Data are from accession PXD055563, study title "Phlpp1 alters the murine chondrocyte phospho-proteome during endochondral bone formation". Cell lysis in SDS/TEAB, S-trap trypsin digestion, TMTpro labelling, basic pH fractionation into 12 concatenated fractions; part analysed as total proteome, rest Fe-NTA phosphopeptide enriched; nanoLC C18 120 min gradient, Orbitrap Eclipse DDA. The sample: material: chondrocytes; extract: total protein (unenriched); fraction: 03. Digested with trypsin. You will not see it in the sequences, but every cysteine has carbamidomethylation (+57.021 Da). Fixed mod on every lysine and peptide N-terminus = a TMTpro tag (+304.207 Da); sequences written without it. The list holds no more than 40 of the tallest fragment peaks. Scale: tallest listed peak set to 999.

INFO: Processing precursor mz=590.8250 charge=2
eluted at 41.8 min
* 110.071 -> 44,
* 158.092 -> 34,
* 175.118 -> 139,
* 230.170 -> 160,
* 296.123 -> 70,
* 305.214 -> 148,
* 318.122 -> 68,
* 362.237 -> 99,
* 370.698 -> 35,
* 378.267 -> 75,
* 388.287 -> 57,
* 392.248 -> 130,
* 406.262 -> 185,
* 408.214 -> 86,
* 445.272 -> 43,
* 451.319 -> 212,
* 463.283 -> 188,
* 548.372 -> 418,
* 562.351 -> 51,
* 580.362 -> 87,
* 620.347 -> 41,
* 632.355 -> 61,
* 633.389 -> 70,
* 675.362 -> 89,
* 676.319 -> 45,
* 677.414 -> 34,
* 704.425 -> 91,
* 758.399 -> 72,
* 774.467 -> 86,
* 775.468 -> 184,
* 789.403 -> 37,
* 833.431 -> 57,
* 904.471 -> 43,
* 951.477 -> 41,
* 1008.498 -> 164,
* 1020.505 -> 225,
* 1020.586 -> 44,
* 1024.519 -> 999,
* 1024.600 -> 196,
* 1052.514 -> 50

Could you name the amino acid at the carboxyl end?
Arginine (R).

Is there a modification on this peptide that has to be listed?
No, none to report.

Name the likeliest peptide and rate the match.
{"SLGAAAACR": "99%"}

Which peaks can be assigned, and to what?
158.092 is y1-NH3; 175.118 is y1; 305.214 is cleaved tag; 318.122 is y2-NH3; 392.248 is b1; 562.351 is b3; 633.389 is b4; 676.319 is y7; 704.425 is b5; 775.468 is b6; 789.403 is y8

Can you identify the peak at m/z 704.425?
The ion b5 accounts for m/z 704.425: the first 5 residues (SLGAA), charge 1+.